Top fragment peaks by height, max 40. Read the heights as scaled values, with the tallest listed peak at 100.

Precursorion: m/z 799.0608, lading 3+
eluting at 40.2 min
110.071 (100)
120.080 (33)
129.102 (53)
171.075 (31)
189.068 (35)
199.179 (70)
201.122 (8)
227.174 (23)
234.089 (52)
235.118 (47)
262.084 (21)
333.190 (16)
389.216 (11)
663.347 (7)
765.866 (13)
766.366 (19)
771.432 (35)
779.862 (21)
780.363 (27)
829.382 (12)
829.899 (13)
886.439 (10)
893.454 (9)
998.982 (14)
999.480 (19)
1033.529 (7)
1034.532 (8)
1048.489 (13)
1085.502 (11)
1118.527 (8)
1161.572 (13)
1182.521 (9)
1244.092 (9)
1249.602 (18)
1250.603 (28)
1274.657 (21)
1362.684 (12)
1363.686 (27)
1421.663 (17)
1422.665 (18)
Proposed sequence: IIGDPYKVQQAC(+57.02)EMVM(+15.99)DILR
Confidence: 85%
Alternatives: something else (confidence 15%)
Modified residues: carbamidomethylation on C12 and oxidation on M16
Molecular formula: C103H171N27O32S3
Monoisotopic mass: 2394.1746 Da
Cleavages seen: 5 of 19
Protein: Far upstream element-binding protein 2 (KHSRP, Q92945)
Taxon: Homo sapiens
Measured neutral mass: 2394.161 Da
Peaks accounted for:
110.071 (100) = ?
120.080 (33) = ?
129.102 (53) = ?
171.075 (31) = ?
189.068 (35) = ?
199.179 (70) = a2
201.122 (8) = ?
227.174 (23) = b2
234.089 (52) = ?
235.118 (47) = ?
262.084 (21) = ?
333.190 (16) = ?
389.216 (11) = ?
663.347 (7) = y5
765.866 (13) = ?
766.366 (19) = ?
771.432 (35) = ?
779.862 (21) = ?
780.363 (27) = ?
829.382 (12) = ?
829.899 (13) = ?
886.439 (10) = ?
893.454 (9) = y7
998.982 (14) = y16 2+
999.480 (19) = y16 2+ isotope
1033.529 (7) = ?
1034.532 (8) = ?
1048.489 (13) = ?
1085.502 (11) = ?
1118.527 (8) = y9-CH4SO
1161.572 (13) = ?
1182.521 (9) = y9
1244.092 (9) = ?
1249.602 (18) = ?
1250.603 (28) = ?
1274.657 (21) = ?
1362.684 (12) = ?
1363.686 (27) = ?
1421.663 (17) = ?
1422.665 (18) = ?

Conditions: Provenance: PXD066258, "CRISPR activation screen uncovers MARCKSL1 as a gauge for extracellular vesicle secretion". Species: Homo sapiens. For digestion, trypsin was used. Fragmentation method: HCD.